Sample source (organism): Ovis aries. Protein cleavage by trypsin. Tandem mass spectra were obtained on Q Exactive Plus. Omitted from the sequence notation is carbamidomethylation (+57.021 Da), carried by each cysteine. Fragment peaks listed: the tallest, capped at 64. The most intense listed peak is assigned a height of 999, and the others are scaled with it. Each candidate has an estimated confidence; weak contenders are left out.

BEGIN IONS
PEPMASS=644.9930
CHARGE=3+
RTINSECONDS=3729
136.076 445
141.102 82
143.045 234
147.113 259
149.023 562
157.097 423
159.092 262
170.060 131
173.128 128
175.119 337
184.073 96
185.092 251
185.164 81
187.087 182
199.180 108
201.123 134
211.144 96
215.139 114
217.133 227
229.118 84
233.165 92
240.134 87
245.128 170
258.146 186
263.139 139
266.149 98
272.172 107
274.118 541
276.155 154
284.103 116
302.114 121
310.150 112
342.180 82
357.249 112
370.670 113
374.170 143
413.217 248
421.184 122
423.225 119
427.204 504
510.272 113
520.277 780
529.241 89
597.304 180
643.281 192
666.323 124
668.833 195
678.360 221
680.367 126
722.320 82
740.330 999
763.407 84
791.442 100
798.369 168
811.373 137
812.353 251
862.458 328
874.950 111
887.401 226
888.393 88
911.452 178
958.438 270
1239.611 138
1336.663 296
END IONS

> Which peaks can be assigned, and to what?
175.119 → y1
427.204 → y3
643.281 → y5
740.330 → y6
370.670 → y6²⁺
887.401 → y7
958.438 → y8
1239.611 → y11
1336.663 → y12
668.833 → y12²⁺
874.950 → y16²⁺
185.092 → b2
597.304 → b6
722.320 → y6-H2O
157.097 → a2
266.149 → internal APP
342.180 → internal PPF
413.217 → internal PPFA
510.272 → internal PPPFA

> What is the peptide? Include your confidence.
1. SPPPFAPPALAFPTDHDR (confidence 99%)

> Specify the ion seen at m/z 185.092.
That peak, m/z 185.092, is b2: the first 2 residues (SP), charge 1+.

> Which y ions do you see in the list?
y1, y3, y5, y6, y7, y8, y11, y12 and y16.

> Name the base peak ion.
m/z 740.330 is y6: the last 6 residues (PTDHDR), charge 1+.

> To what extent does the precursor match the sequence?
theoretical_mz=644.9916; error=+2.2 ppm.